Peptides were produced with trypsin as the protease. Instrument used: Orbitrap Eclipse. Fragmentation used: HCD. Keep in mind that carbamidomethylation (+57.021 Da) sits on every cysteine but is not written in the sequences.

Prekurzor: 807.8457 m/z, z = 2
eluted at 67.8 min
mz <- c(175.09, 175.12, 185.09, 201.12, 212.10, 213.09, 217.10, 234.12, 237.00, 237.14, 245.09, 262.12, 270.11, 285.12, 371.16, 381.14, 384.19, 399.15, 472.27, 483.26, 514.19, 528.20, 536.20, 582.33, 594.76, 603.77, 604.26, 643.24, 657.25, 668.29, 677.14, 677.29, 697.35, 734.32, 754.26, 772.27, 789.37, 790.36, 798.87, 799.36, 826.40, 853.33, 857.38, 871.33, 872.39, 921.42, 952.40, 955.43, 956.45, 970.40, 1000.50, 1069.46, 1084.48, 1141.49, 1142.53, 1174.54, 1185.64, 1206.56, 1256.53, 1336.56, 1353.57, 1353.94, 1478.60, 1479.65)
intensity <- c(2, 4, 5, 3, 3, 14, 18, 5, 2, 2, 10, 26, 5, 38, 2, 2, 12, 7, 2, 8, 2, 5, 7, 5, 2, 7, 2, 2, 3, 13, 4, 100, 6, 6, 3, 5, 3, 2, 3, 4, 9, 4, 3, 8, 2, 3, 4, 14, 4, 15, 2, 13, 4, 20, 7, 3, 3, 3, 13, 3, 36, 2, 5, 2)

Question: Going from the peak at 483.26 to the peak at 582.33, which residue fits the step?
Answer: The observed gap, 99.07, agrees with the residue mass of valine (V), 99.07.

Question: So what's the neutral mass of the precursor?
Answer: Evaluating 2 × (m/z − 1.00728) gives 1613.677 Da.

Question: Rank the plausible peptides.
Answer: FNPDGEEEDVVVHE, probability 99%

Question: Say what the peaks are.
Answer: 285.12 (y2); 384.19 (y3); 483.26 (y4); 582.33 (y5); 697.35 (y6); 826.40 (y7); 955.43 (y8); 1084.48 (y9); 1141.49 (y10); 1256.53 (y11); 1353.57 (y12); 677.29 (y12^2); 262.12 (b2); 734.32 (b13^2); 668.29 (y12-H2O^2); 245.09 (b2-NH3); 514.19 (b5-NH3); 643.24 (b6-NH3); 772.27 (b7-NH3); 234.12 (a2); 185.09 (internal PD-CO); 212.10 (internal NP); 213.09 (internal PD); 237.14 (internal VH); 270.11 (internal PDG); 399.15 (internal PDGE)

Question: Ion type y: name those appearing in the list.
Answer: y2, y3, y4, y5, y6, y7, y8, y9, y10, y11 and y12.